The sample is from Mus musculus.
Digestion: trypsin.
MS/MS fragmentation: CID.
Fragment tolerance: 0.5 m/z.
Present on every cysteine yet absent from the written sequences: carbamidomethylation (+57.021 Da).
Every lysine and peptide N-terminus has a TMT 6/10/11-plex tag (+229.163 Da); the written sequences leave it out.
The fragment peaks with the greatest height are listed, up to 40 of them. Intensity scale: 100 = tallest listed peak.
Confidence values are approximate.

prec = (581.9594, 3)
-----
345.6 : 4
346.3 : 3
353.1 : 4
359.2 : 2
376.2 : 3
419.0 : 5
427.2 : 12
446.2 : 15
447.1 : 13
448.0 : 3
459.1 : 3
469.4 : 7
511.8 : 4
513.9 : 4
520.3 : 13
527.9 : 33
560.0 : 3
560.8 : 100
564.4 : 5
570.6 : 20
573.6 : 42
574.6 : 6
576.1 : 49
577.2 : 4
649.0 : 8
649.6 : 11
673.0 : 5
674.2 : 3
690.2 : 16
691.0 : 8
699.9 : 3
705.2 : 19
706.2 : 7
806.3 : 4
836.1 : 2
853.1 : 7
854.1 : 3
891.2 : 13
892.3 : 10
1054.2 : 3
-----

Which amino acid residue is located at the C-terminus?
Residue: arginine (R).

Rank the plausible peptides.
YLAQWYNETNGR, probability 99%

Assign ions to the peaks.
  345.6 y6++
  427.2 y7++
  446.2 b5++
  520.3 y8++
  527.9 b6++
  576.1 y5+
  649.6 b8++
  690.2 y6+
  691.0 y6+ M+1
  699.9 b9++
  705.2 b4+
  706.2 b4+ M+1
  853.1 y7+
  854.1 y7+ M+1
  891.2 b5+
  1054.2 b6+

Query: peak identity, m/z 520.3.
m/z 520.3 corresponds to y8++, i.e. the last 8 residues (WYNETNGR), charge 2+.